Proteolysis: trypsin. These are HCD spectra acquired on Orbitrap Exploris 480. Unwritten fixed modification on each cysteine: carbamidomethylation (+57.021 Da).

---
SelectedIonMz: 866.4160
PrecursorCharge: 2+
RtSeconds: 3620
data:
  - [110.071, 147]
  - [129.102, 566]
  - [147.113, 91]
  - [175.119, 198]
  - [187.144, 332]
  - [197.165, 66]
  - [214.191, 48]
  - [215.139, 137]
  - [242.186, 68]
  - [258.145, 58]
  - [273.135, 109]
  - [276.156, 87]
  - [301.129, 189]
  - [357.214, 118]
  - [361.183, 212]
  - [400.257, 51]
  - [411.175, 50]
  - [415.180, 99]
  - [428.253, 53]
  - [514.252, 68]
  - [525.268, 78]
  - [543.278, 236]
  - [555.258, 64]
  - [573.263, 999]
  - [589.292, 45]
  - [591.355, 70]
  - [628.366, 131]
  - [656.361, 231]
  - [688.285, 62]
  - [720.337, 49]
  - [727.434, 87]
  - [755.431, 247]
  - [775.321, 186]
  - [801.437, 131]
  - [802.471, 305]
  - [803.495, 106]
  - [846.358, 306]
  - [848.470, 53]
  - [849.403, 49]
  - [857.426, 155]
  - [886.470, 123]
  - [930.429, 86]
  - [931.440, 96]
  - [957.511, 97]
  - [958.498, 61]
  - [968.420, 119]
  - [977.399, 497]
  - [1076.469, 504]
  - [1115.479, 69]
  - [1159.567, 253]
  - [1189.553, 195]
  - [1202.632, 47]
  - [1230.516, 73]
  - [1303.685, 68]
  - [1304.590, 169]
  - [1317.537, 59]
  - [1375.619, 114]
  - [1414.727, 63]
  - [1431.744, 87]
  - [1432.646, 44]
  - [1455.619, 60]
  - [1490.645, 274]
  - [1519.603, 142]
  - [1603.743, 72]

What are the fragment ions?
573.263 y5; 1076.469 y10; 977.399 y9; 846.358 y8; 1490.645 y14; 1159.567 b11; 755.431 b7; 543.278 b5; 656.361 b6; 361.183 y3; 175.119 y1; 1189.553 y11; 775.321 y7; 1304.590 y12; 628.366 a6; 886.470 b8; 357.214 b3; 1375.619 y13; 415.180 internal IDAD; 957.511 b9; 727.434 a7; 525.268 b5-H2O; 242.186 b2; 555.258 y5-H2O; 688.285 y6; 428.253 b4; 400.257 a4; 214.191 a2

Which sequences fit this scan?
KIDADIVMASDPDADR (confident)
Another precursor seems to contribute: TLSDSDFTM[Oxidation]MNAQEK, 2+, precursor 867.37. Ions: 147.113 y1; 215.139 b2; 276.156 y2; 589.292 y5; 720.337 y6; 968.420 y8; 1115.479 y9; 1230.516 y10; 1519.603 y13